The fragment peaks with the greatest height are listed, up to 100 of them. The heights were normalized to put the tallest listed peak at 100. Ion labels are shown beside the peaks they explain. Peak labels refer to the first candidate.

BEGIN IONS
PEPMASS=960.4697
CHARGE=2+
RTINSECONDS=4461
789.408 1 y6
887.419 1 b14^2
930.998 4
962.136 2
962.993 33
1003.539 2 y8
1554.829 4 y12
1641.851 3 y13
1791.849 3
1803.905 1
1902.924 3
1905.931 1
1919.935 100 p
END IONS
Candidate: DYSPYYKTIEELRDK (high)
Mods: none; Molecular formula: C87H130N20O29; Calculated monoisotopic mass: 1918.9313 Da; Species: Homo sapiens; Precursor neutral mass: 1918.925 Da; Stretches of unproven order: D1-Y2, P4-K7, T8-I9, E10-D14

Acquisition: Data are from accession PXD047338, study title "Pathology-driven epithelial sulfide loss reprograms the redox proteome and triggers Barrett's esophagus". Taxon: Homo sapiens. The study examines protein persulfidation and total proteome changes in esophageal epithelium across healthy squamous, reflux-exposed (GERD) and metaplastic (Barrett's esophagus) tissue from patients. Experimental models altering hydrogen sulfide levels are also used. Proteins were proteolysed with trypsin. What were the spectra measured on? timsTOF Pro 2.